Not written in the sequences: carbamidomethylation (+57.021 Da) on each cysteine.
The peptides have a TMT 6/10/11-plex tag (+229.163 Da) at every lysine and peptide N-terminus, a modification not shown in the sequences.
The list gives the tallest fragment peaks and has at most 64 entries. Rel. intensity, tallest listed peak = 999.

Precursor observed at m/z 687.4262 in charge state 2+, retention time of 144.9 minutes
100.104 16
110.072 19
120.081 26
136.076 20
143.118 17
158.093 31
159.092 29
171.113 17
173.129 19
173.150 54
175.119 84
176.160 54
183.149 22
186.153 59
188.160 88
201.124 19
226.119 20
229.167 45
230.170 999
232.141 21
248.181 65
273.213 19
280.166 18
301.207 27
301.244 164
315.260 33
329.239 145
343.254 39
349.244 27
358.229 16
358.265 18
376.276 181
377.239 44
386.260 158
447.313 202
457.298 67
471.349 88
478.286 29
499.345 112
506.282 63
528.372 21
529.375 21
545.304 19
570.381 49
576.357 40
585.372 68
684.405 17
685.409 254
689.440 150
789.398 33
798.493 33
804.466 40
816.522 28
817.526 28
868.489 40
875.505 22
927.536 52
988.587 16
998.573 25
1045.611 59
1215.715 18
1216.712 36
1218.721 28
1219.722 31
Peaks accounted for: 143.118: internal GL-CO, 171.113: internal GL, 230.170: intact tag, 301.244: a1, 329.239: b1, 358.265: a2, 376.276: y1, 386.260: b2, 447.313: y2, 471.349: a3, 499.345: b3, 570.381: b4, 576.357: y3, 685.409: b5, 689.440: y4, 798.493: b6, 804.466: y5, 875.505: y6, 927.536: b7, 988.587: y7, 998.573: b8, 1045.611: y8
Candidate: VGLADLEAK
ID confidence: firm
Mods: only the fixed ones
Chemical formula: C56[13C]8H110N12[15N]2O18
Theoretical neutral mass: 1372.8332 Da
Matched intensity: 66%
Protein match: Peptidase M16 (EMIHUDRAFT_428226, R1BHK1)
Position in protein: 588-596
Species: Emiliania huxleyi
Measured neutral mass: 1372.838 Da
Residues whose order the peaks leave open: none

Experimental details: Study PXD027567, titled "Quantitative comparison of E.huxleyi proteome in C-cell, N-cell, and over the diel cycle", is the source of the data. Sample source (organism): Emiliania huxleyi. Enzyme used for proteolysis: trypsin. Recorded with HCD fragmentation (instrument: Q Exactive HF).